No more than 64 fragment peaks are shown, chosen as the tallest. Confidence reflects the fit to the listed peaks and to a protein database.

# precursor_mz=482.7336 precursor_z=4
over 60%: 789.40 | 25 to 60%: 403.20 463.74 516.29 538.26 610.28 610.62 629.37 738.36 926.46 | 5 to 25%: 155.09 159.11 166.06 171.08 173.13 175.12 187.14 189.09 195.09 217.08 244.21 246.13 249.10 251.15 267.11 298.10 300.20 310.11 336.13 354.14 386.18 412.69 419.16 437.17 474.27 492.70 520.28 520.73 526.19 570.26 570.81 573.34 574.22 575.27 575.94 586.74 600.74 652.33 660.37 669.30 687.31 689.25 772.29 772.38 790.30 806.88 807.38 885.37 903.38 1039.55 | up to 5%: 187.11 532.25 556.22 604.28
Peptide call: VSEHGDYTIHC[Carbamidomethyl]LLNNR - 99%
Calculated mass: 1926.9006 Da
Bond coverage: 13 of 15
Protein match: Actin binding protein, putative (EHI_104390, C4LZ50)
Location: 564-579
Residues whose order the peaks leave open: G5-D6
Peaks accounted for: {"159.11": "a2", "175.12": "y1", "187.11": "b2", "189.09": "int. SE-CO", "195.09": "int. HG", "217.08": "int. SE", "249.10": "int. EH-H2O", "251.15": "int. IH", "267.11": "int. EH", "298.10": "int. HC[Carbamidomethyl]", "310.11": "int. HGD", "336.13": "int. SEH-H2O", "354.14": "int. SEH", "386.18": "y3-NH3", "403.20": "y3", "437.17": "int. GDYT", "463.74": "y7^2+", "516.29": "y4", "520.28": "y8^2+", "538.26": "y13^3+", "570.26": "b10^2+", "570.81": "y9^2+", "610.28": "y15^3+", "610.62": "y15^3+ 13C", "629.37": "y5", "652.33": "y10^2+", "738.36": "y12^2+", "772.38": "y6-NH3", "789.40": "y6", "806.88": "y13^2+", "926.46": "y7", "1039.55": "y8"}

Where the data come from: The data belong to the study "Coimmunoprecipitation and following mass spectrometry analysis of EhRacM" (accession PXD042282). Organism of origin: Entamoeba histolytica HM-1:IMSS. The sample: strain: HM-1:IMSS; material: trophozoites; genotype: HA-EhRacM overexpression; treatment: DSP crosslinking; medium: BIS medium; extract: anti-HA co-immunoprecipitation eluate. The protease used was trypsin. Acquisition was done on Orbitrap Fusion Lumos.